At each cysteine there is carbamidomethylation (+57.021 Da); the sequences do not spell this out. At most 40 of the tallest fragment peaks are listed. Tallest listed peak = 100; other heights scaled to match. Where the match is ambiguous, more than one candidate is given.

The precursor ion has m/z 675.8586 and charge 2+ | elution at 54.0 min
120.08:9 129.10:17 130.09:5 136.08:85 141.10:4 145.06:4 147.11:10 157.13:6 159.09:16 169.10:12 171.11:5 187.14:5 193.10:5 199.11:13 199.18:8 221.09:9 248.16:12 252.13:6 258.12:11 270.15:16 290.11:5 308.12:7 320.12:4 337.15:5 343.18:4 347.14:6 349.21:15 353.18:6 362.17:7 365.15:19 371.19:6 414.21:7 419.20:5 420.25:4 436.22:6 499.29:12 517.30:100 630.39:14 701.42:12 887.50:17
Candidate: SGYGVWAIPATTK
Estimated probability: 99%
Close rivals: -
PTMs: none
Chemical formula: C63H95N15O18
Backbone bonds with an ion: 11 of 12
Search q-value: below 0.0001
Measured neutral mass: 1349.703 Da
Stretches of unproven order: S1-G2
Peak labels:
120.08 9 ?
129.10 17 y1-H2O+
130.09 5 y1-NH3+
136.08 85 imm. Y
141.10 4 internal-PA-CO
145.06 4 b2+
147.11 10 y1+
157.13 6 ?
159.09 16 imm. W
169.10 12 internal-PA
171.11 5 ?
187.14 5 ?
193.10 5 internal-GY-CO
199.11 13 ?
199.18 8 ?
221.09 9 internal-GY
248.16 12 y2+
252.13 6 internal-PAT-H2O
258.12 11 internal-WA
270.15 16 internal-PAT
290.11 5 b3-H2O+
308.12 7 b3+
320.12 4 ?
337.15 5 a4+
343.18 4 internal-GVW
347.14 6 b4-H2O+
349.21 15 y3+
353.18 6 ?
362.17 7 ?
365.15 19 b4+
371.19 6 internal-PATT
414.21 7 internal-GVWA
419.20 5 ?
420.25 4 y4+
436.22 6 ?
499.29 12 y5-H2O+
517.30 100 y5+
630.39 14 y6+
701.42 12 y7+
887.50 17 y8+

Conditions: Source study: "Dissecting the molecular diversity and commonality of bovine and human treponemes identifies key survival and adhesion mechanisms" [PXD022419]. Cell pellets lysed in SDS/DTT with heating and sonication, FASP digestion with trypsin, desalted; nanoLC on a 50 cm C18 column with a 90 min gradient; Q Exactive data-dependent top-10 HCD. Conditions of this sample: material: cell pellet. The proteins were cleaved with trypsin. Acquired on Q Exactive.